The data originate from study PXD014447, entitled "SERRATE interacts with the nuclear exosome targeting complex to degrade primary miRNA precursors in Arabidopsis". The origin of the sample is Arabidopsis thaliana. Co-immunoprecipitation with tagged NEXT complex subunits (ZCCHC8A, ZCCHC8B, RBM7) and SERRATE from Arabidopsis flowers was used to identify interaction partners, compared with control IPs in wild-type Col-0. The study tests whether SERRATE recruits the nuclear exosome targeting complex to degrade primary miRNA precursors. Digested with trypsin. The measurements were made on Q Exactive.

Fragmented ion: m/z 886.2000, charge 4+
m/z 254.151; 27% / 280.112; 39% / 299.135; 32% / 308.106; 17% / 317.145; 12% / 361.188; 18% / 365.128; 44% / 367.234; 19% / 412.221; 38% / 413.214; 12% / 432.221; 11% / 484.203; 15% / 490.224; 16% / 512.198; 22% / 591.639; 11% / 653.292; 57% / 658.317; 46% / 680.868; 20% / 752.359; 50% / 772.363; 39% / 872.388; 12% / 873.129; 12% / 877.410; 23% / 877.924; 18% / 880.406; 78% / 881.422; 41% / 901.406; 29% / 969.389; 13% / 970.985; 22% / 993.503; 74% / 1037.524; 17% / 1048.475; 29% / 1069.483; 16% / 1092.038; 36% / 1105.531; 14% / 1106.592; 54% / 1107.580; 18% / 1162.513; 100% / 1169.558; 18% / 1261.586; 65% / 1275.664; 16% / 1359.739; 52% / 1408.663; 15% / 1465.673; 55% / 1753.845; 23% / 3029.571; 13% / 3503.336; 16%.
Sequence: NTTIPTKKEQVFSTYSDNQPGVLIQVYEGER
Certainty: fairly confident, 90%
Mods: none
Elemental formula: C156H245N41O53
Precursor error: -0.8 ppm
Matched intensity: 41%
Cleavages seen: 10 of 30
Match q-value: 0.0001
Precursor neutral mass: 3540.771 Da
Fragment assignments: int. PGV = 254.151 | b(3)-H2O = 299.135 | b(3) = 317.145 | y(3) = 361.188 | int. PGVL = 367.234 | b(4)-H2O = 412.221 | y(4) = 490.224 | y(5) = 653.292 | y(6) = 752.359 | y(7) = 880.406 | b(17)²⁺ = 970.985 | y(8) = 993.503 | b(19)²⁺ = 1092.038 | y(9) = 1106.592 | y(12) = 1359.739
Probably co-isolated: C[+57.0215]FGFVNFENPEDAAR, 2+, precursor 886.89. Ions: b(2) = 308.106 | b(3) = 365.128 | y(4) = 432.221 | b(4) = 512.198 | y(6) = 658.317 | y(7) = 772.363 | y(8) = 901.406 | y(9) = 1048.475 | y(10) = 1162.513 | y(11) = 1261.586 | y(13) = 1465.673